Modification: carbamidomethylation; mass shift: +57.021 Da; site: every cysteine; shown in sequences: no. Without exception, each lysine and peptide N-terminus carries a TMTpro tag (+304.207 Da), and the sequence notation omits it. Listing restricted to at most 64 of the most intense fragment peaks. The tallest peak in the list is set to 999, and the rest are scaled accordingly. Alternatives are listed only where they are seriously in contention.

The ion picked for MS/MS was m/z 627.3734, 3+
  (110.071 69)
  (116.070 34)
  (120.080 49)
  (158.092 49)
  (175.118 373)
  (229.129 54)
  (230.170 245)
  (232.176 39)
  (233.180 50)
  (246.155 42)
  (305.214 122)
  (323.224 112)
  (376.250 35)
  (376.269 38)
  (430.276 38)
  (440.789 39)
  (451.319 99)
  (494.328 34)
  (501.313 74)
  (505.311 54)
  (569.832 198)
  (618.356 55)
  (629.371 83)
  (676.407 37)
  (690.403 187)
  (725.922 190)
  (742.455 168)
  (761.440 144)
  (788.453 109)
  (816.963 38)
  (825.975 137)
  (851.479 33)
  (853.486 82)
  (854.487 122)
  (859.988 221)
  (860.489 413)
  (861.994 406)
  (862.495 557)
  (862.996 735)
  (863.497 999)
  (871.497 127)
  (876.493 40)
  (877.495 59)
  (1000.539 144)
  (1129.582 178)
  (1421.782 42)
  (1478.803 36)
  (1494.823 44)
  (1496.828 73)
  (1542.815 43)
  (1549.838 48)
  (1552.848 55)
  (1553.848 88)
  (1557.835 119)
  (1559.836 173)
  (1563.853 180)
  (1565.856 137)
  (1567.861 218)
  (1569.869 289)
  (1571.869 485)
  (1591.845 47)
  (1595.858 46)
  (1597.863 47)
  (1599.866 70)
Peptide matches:
* KE(me)EELQAALAR | 90%
Elemental formula: C70[13C]14H144N18[15N]4O25
Precursor error: -2.1 ppm
Matched intensity: 22%
Bond coverage: 9 of 10
Assigned peaks: y1 +R (175.12), y2 +A (246.16), y4 +AL (430.28), y5 +A (501.31), y6 +Q (629.37), y7 +L (742.46), y8 +E (871.50), y9 +E (1000.54), b2 2+ +KE(me) (440.79), b3 2+ +E (505.31), b4 2+ +E (569.83), b6 2+ +LQ (690.40), b7 2+ +A (725.92), b8 2+ +A (761.44), y1-NH3 (158.09), y2-NH3 (229.13), whole tag (305.21)

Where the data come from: Sample organism: Homo sapiens. The proteins had been digested by trypsin. The measurements used Orbitrap Exploris 480 as the mass spectrometer and HCD for fragmentation.